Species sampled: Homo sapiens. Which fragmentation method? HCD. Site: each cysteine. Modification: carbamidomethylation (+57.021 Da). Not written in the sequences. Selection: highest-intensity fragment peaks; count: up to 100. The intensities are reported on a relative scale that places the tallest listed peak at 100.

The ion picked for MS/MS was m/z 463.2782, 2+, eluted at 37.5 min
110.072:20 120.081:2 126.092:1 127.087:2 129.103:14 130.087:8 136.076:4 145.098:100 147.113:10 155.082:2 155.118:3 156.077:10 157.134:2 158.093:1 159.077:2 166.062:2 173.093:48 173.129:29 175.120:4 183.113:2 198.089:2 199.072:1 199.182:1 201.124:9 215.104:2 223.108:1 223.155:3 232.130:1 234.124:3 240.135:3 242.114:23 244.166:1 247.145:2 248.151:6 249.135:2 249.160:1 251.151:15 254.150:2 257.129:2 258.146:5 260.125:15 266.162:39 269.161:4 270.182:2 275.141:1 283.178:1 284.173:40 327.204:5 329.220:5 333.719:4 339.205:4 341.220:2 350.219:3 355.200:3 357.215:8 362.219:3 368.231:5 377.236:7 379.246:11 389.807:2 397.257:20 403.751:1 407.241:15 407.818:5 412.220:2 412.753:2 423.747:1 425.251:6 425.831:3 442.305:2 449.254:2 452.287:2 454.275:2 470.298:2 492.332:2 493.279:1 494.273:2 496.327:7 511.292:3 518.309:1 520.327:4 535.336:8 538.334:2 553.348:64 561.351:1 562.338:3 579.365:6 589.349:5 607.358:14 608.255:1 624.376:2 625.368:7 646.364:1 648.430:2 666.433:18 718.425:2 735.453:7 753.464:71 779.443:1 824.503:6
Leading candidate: TASLGVIHK - confident, 99%
Mods: none; Formula: C41H72N12O12; Precursor mass error: +2.8 ppm; Species: Homo sapiens; Residues whose order the peaks leave open: none
Interpreted peaks:
147.113 → y1
284.173 → y2
397.257 → y3
496.327 → y4
553.348 → y5
666.433 → y6
333.719 → y6(2+)
753.464 → y7
377.236 → y7(2+)
824.503 → y8
412.753 → y8(2+)
173.093 → b2
260.125 → b3
779.443 → b8
129.103 → y1-H2O
130.087 → y1-NH3
266.162 → y2-H2O
379.246 → y3-H2O
735.453 → y7-H2O
368.231 → y7-H2O(2+)
403.751 → y8-H2O(2+)
155.082 → b2-H2O
242.114 → b3-H2O
355.200 → b4-H2O
412.220 → b5-H2O
511.292 → b6-H2O
624.376 → b7-H2O
145.098 → a2
232.130 → a3
454.275 → precursor-H2O(2+)
159.077 → AS internal
173.129 → SL-CO internal
183.113 → SL-H2O internal
201.124 → SL internal
223.155 → IH-CO internal
240.135 → SLG-H2O internal
251.151 → IH internal
258.146 → SLG internal
270.182 → LGV internal
350.219 → VIH internal
357.215 → SLGV internal
407.241 → GVIH internal
110.072 → imm. H